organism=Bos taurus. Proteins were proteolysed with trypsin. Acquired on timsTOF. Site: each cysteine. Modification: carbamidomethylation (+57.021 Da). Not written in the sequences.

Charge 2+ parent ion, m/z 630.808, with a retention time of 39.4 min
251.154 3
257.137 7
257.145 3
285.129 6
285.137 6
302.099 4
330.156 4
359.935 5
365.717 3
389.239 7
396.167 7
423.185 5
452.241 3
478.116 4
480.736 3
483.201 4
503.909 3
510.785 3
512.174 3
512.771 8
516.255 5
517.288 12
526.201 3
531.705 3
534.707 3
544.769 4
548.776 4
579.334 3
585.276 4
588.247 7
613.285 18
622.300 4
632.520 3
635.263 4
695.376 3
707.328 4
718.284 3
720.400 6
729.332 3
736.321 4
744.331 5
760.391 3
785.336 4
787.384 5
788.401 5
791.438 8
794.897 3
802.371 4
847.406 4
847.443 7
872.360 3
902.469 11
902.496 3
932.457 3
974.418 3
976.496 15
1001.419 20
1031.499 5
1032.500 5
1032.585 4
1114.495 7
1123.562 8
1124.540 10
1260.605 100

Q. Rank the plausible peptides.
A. HFESLEEELK, confident, 99%

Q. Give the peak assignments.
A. 257.137 is a2; 285.137 is b2; 389.239 is y3; 396.167 is b3-H2O; 483.201 is b4-H2O; 622.300 is prec-NH3 2+; 847.443 is y7; 976.496 is y8; 1001.419 is b8; 1114.495 is b9; 1123.562 is y9; 1260.605 is prec

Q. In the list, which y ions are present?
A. y3, y7, y8 and y9.

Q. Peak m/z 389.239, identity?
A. Ion: y3. m/z: 389.239. Corresponds to the last 3 residues (ELK), charge 1+.

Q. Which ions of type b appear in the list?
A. b2, b8 and b9.

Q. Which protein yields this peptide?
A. Leucine zipper protein 1 (A0AAA9S794), residues 305 to 314 (other genes whose proteins hold it: 1).